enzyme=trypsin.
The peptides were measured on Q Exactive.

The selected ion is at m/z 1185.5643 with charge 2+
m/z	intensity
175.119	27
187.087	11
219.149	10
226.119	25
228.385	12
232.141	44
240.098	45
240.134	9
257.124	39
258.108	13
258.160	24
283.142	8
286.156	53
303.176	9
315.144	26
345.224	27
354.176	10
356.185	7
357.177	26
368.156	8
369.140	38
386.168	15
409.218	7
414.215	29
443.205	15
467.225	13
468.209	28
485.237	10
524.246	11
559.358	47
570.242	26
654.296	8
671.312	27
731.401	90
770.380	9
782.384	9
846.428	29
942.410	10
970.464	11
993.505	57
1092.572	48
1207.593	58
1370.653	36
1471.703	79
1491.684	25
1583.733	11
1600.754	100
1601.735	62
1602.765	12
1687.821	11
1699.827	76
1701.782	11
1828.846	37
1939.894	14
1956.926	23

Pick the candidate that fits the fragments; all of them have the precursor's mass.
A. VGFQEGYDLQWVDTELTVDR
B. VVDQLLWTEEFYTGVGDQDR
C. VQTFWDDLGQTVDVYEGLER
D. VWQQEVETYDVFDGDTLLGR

VWQQEVETYDVFDGDTLLGR, labeled D. Matched ions (b and y): 1 for A, 1 for B, 1 for C and 19 for D.

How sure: very strong, 99%
Annotation:
175.119	y1
232.141	y2
240.098	int QE-H2O
257.124	int QQ
258.108	int QE
258.160	a2
286.156	b2
315.144	int WQ
345.224	y3
357.177	int QEV
368.156	int QQE-H2O
386.168	int QQE
414.215	b3
443.205	int WQQ
485.237	int QQEV
559.358	y5
654.296	b5-NH3
671.312	b5
731.401	y7
770.380	b6
846.428	y8
970.464	y17-NH3^2+
993.505	y9
1092.572	y10
1207.593	y11
1370.653	y12
1471.703	y13
1583.733	y14-NH3
1600.754	y14
1699.827	y15
1828.846	y16
1939.894	y17-NH3
1956.926	y17